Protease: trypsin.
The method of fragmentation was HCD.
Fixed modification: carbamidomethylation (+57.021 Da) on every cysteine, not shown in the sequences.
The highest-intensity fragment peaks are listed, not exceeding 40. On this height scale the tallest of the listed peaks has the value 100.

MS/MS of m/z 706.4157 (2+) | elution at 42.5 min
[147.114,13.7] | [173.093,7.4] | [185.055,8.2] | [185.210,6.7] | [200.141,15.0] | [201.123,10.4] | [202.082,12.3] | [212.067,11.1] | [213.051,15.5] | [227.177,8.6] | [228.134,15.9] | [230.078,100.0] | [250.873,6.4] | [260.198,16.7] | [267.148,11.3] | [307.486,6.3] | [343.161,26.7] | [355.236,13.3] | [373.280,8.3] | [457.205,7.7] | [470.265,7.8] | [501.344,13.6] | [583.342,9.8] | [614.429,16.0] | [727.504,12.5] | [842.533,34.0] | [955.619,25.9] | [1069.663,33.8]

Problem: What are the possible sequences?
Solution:
#1 DNLNLDLIQIIK (very strong, 99%)

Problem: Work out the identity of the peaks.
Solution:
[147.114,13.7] y1+ | [173.093,7.4] unassigned | [185.055,8.2] unassigned | [185.210,6.7] unassigned | [200.141,15.0] internal NL-CO | [201.123,10.4] unassigned | [202.082,12.3] a2+ | [212.067,11.1] b2-H2O+ | [213.051,15.5] b2-NH3+ | [227.177,8.6] internal LI | [228.134,15.9] internal NL | [230.078,100.0] b2+ | [250.873,6.4] unassigned | [260.198,16.7] y2+ | [267.148,11.3] unassigned | [307.486,6.3] unassigned | [343.161,26.7] b3+ | [355.236,13.3] internal LIQ | [373.280,8.3] y3+ | [457.205,7.7] b4+ | [470.265,7.8] internal DLIQ | [501.344,13.6] y4+ | [583.342,9.8] unassigned | [614.429,16.0] y5+ | [727.504,12.5] y6+ | [842.533,34.0] y7+ | [955.619,25.9] y8+ | [1069.663,33.8] y9+

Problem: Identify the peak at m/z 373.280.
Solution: m/z 373.280, ion y3+, the last 3 residues (IIK), charge 1+.

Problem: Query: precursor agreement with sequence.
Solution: The error is +6.1 ppm, given a calculated m/z of 706.4114.